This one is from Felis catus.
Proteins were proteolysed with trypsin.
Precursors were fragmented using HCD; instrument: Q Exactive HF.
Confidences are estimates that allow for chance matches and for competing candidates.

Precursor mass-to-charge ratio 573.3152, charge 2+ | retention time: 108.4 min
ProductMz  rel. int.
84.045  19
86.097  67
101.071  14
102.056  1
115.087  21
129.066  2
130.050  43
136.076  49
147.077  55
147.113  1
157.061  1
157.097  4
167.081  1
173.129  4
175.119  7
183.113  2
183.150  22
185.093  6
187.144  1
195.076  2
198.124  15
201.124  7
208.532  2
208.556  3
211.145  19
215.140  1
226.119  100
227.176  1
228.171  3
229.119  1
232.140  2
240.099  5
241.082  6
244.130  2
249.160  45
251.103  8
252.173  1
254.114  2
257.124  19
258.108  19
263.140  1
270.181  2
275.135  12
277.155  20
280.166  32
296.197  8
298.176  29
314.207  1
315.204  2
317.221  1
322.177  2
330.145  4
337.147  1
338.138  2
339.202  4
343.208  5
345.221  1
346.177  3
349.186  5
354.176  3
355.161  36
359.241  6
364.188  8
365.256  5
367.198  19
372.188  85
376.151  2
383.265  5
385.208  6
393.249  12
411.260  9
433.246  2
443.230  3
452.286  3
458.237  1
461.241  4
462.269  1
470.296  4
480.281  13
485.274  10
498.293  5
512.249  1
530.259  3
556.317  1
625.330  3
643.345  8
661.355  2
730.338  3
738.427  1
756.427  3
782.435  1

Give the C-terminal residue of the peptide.
Q, that is, glutamine.

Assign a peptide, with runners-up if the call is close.
- IYSPLSLPQQ, probability 99%

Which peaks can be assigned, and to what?
immonium Q-NH3 (84.045), immonium L/I (86.097), immonium Q (101.071), y1-H2O (129.066), y1-NH3 (130.050), immonium Y (136.076), y1 (147.077), internal SP-CO (157.097), internal SP-H2O (167.081), internal LS-CO (173.129), internal LS-H2O (183.113), internal PL-CO (183.150), internal SP (185.093), internal PQ-CO (198.124), internal LS (201.124), internal PL (211.145), internal PQ (226.119), a2 (249.160), internal YS (251.103), y2-H2O (257.124), y2-NH3 (258.108), y2 (275.135), b2 (277.155), internal SPL-H2O (280.166), internal LSL-H2O (296.197), internal SPL (298.176), internal LSL (314.207), internal LPQ (339.202), b3-H2O (346.177), y3-H2O (354.176), y3-NH3 (355.161), b3 (364.188), y3 (372.188), internal SPLS (385.208), internal PLSL (411.260), a4 (433.246), b4-H2O (443.230), b4 (461.241), y4 (485.274), b5-H2O (556.317), b6-H2O (643.345), b6 (661.355), b7-H2O (756.427), y7 (782.435)

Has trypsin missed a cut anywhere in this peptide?
Count: 0.

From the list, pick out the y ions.
y1, y2, y3, y4 and y7.

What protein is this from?
ATP synthase F(0) complex subunit 8 (MT-ATP8, P48896), residues 58 to 67 (other genes whose proteins hold it: 1).

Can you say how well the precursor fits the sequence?
Referenced to the computed m/z of 573.3137, the error is +2.6 ppm.